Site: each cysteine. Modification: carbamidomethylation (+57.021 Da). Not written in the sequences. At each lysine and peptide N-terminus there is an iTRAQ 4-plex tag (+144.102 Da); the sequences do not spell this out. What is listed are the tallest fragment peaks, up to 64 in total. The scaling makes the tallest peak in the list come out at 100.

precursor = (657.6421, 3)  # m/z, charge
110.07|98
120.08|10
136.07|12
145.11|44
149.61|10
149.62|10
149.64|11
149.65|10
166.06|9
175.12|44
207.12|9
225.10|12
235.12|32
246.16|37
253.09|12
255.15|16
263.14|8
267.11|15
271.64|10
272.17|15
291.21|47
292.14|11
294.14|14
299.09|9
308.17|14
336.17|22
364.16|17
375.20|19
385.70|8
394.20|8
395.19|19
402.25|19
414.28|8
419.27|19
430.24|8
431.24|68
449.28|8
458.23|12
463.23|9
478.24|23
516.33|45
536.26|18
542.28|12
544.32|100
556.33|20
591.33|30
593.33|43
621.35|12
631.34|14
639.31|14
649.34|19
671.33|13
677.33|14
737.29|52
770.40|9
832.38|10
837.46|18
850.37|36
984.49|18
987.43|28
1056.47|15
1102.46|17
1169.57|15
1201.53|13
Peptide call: YPHEVVN[Deamidated]HLSCDEAR (0.99)
Chemical formula: C81[13C]3H127N24[15N]O28S
Precursor mass error: -1.5 ppm
Cleavages seen: 11 of 14
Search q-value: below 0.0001
Order not fixed by the main ion series: P2-H3, S10-D12
What each peak is: 110.07 immonium H, 136.07 immonium Y, 145.11 whole tag, 175.12 y1, 246.16 y2, 271.64 b3^2, 308.17 b1, 336.17 b4^2, 364.16 internal PHE, 375.20 y3, 385.70 b5^2, 463.23 internal PHEV, 542.28 b3, 671.33 b4, 677.33 internal PHEVVN[Deamidated], 737.29 y6, 770.40 b5, 832.38 y14^2, 850.37 y7, 984.49 b7, 987.43 y8, 1102.46 y9, 1201.53 y10

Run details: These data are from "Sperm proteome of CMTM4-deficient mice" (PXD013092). The biological source of the sample is Mus musculus. Sample details: material: sperm; itraq mix: Cmtm4 knockout and wild type. The proteins underwent trypsin digestion. The measurements were made on Q Exactive.